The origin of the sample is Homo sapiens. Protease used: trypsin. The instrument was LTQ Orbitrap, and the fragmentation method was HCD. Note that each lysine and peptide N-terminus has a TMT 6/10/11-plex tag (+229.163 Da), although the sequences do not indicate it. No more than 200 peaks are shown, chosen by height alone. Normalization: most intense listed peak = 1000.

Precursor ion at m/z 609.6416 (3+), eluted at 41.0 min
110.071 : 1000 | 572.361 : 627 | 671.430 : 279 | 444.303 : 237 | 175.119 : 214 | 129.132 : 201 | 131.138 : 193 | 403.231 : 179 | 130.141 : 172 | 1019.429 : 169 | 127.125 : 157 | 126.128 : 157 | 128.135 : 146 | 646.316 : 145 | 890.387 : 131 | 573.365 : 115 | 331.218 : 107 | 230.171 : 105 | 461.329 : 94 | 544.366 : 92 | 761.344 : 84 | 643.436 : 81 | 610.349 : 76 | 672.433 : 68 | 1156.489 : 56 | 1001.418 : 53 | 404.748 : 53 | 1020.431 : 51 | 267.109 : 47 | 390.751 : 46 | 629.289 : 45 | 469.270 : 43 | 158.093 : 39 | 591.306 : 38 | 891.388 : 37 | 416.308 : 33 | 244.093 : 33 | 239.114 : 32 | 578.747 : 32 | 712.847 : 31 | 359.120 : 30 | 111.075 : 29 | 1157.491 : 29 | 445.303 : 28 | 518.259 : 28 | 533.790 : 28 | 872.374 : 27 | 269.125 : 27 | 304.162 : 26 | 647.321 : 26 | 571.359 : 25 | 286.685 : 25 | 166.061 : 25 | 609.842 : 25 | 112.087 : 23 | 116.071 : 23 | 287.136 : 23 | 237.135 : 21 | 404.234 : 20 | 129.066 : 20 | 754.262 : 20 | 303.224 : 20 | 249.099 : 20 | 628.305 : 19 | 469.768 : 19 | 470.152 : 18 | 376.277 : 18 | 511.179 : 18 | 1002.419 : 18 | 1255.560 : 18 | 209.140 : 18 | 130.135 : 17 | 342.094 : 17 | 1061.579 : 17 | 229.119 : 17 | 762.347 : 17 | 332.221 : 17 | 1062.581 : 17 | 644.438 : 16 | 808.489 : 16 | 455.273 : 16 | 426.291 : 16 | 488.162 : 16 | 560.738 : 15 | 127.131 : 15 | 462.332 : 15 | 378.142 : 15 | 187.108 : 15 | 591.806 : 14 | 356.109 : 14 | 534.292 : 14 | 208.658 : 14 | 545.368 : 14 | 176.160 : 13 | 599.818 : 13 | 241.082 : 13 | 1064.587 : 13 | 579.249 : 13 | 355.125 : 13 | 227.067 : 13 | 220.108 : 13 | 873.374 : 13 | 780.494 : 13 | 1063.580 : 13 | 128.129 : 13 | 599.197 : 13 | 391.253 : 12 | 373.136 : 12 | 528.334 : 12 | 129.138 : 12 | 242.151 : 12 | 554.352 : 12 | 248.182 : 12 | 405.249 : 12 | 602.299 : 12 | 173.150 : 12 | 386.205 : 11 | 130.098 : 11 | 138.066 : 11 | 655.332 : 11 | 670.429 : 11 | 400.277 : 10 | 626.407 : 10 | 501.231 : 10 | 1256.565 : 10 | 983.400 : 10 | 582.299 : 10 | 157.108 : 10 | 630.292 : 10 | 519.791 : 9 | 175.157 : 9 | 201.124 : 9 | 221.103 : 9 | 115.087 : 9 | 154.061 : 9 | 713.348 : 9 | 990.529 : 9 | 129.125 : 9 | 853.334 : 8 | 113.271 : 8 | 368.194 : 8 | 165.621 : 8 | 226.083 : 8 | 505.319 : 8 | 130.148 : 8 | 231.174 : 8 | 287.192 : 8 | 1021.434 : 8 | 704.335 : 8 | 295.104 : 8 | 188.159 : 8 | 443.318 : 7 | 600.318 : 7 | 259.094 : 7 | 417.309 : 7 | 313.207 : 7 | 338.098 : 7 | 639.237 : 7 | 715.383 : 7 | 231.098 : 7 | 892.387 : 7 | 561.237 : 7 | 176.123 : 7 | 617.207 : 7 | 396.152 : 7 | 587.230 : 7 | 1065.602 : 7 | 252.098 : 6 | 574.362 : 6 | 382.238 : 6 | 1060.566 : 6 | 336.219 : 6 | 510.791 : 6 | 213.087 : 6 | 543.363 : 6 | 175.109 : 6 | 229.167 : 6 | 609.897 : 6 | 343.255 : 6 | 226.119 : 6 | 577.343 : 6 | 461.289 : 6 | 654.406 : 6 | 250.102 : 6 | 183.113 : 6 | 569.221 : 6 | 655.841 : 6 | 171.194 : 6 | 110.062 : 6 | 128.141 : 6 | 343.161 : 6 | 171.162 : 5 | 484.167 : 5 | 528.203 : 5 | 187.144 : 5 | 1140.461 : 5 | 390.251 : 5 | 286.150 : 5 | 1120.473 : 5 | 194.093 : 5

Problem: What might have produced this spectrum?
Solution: TLQVHEEDQDVER [99%]

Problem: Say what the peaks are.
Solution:
m/z 110.071: imm(H)
m/z 111.075: imm(H) isotope
m/z 112.087: imm(R-NH3)
m/z 126.128: reporter ion
m/z 127.125: reporter ion
m/z 127.131: reporter ion
m/z 128.129: reporter ion
m/z 128.135: reporter ion
m/z 128.141: reporter ion
m/z 129.125: reporter ion
m/z 129.132: reporter ion
m/z 129.138: reporter ion
m/z 130.135: reporter ion
m/z 130.141: reporter ion
m/z 130.148: reporter ion
m/z 131.138: reporter ion
m/z 157.108: y1-H2O
m/z 158.093: y1-NH3
m/z 175.119: y1
m/z 176.123: y1 isotope
m/z 201.124: int(VE-CO)
m/z 209.140: int(VH-CO)
m/z 229.119: int(VE)
m/z 230.171: cleaved tag
m/z 231.098: int(EE-CO)
m/z 231.174: cleaved tag isotope
m/z 237.135: int(VH)
m/z 239.114: int(HE-CO)
m/z 241.082: int(EE-H2O)
m/z 242.151: int(LQ)
m/z 244.093: int(DQ)
m/z 249.099: int(HE-H2O)
m/z 250.102: int(HE-H2O) isotope
m/z 259.094: int(EE)
m/z 267.109: int(HE)
m/z 286.150: y2-H2O
m/z 287.136: y2-NH3
m/z 303.224: a1
m/z 304.162: y2
m/z 331.218: b1
m/z 332.221: b1 isotope
m/z 343.161: int(QDV)
m/z 355.125: int(EDQ-H2O)
m/z 359.120: int(DQD)
m/z 373.136: int(EDQ)
m/z 378.142: int(HEE-H2O)
m/z 386.205: y3-NH3
m/z 396.152: int(HEE)
m/z 403.231: y3
m/z 404.234: y3 isotope
m/z 404.748: b5++
m/z 405.249: b5++ isotope
m/z 416.308: a2
m/z 417.309: a2 isotope
m/z 426.291: b2-H2O
m/z 444.303: b2
m/z 445.303: b2 isotope
m/z 469.270: b6++
m/z 469.768: b6++ isotope
m/z 488.162: int(EDQD)
m/z 501.231: y4-NH3
m/z 511.179: int(HEED)
m/z 518.259: y4
m/z 533.790: b7++
m/z 534.292: b7++ isotope
m/z 544.366: a3
m/z 545.368: a3 isotope
m/z 554.352: b3-H2O
m/z 572.361: b3
m/z 573.365: b3 isotope
m/z 578.747: y9++
m/z 579.249: y9++ isotope
m/z 582.299: b8-H2O++
m/z 591.306: b8++
m/z 591.806: b8++ isotope
m/z 628.305: y5-H2O
m/z 629.289: y5-NH3
m/z 630.292: y5-NH3 isotope
m/z 643.436: a4
m/z 644.438: a4 isotope
m/z 646.316: y5
m/z 647.321: y5 isotope
m/z 654.406: b4-NH3
m/z 655.332: b9++
m/z 671.430: b4
m/z 672.433: b4 isotope
m/z 704.335: b10-NH3++
m/z 712.847: b10++
m/z 713.348: b10++ isotope
m/z 761.344: y6
m/z 762.347: y6 isotope
m/z 780.494: a5
m/z 808.489: b5
m/z 872.374: y7-H2O
m/z 873.374: y7-H2O isotope
m/z 890.387: y7
m/z 891.388: y7 isotope
m/z 892.387: y7 2nd isotope
m/z 1001.418: y8-H2O
m/z 1002.419: y8-H2O isotope
m/z 1019.429: y8
m/z 1020.431: y8 isotope
m/z 1021.434: y8 2nd isotope
m/z 1156.489: y9
m/z 1157.491: y9 isotope
m/z 1255.560: y10
m/z 1256.565: y10 isotope